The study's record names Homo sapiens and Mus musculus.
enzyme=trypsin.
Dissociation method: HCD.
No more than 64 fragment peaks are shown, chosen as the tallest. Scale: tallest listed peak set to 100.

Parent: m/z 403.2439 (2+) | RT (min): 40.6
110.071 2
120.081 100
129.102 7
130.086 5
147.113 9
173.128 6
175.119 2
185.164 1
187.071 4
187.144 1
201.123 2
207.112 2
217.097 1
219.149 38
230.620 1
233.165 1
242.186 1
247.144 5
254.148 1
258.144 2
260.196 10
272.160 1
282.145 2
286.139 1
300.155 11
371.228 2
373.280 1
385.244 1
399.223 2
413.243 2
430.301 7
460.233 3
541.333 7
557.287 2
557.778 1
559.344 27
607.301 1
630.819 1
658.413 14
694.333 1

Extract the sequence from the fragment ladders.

The precursor ion at m/z 403.2439 carries charge 2+, so its neutral mass is 804.473 Da.

Starting from water plus a proton (19.018), the y series reads from the C-terminus:
y1 147.113: +128.095 = K
y2 260.196: +113.083 = L/I
y3 373.280: +113.084 = L/I
y4 430.301: +57.021 = G
y5 559.344: +129.043 = E
y6 658.413: +99.069 = V
Difference between MH+ and the last y ion: 147.07 = F

FVEGLLK, calculated mass 804.475 Da, is the peptide that was matched. Note that the steps do not separate L from I.

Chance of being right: 0.99
Peak annotations: Imm-F at 120.081, a2 at 219.149, y5 at 559.344, y6 at 658.413, internal EGL at 300.155, y2 at 260.196, y1 at 147.113, y1-H2O at 129.102, y4 at 430.301, y5-H2O at 541.333, b2 at 247.144, y1-NH3 at 130.086, internal EG at 187.071, internal VEGL at 399.223, internal EGL-H2O at 282.145, y2-H2O at 242.186, internal VEG at 286.139, y3 at 373.280